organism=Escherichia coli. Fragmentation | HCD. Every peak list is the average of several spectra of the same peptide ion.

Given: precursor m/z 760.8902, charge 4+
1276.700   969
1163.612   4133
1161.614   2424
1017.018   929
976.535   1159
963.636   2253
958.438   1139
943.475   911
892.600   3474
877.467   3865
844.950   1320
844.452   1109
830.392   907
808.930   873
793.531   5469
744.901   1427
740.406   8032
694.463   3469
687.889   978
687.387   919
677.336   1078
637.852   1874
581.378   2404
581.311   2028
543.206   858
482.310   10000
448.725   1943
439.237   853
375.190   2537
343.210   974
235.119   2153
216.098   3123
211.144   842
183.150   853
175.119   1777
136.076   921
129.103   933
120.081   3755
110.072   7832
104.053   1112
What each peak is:
mz,ion
175.119,y1 +R
343.210,y3 +PA
740.406,y7
877.467,y8 +H
439.237,y8++
976.535,y9 +V
1161.614,y11 +GQ
581.311,y11++
637.852,y12++ +I
687.387,y13++ +V
744.901,y14++ +D
808.930,y15++ +Q
844.452,y16++ +A
235.119,b2 +HP
375.190,b6++
448.725,b7++ +F
677.336,b11++
183.150,internal-PI-CO
211.144,internal-PI
216.098,internal-SQ
110.072,imm(H)
120.081,imm(F)
136.076,imm(Y)
687.889,y13++ iso1
844.950,y16++ iso1
Likeliest peptide: HPIYTHFLSQEAQDVIGQVHPQTAPAR
Confidence in the match: near certain
Other candidates: none
Mods: none
Formula: C136H206N40O40
Calculated mass: 3039.5315 Da
Matched intensity: 58%
Backbone bonds with an ion: 14 of 26
From protein: Arginine N-succinyltransferase (astA, P0AE37)
Protein's organism: Escherichia coli
Order taken from the database: H1-P2, I3-H6, L8-E11, G17-Q18, P21-A24, P25-A26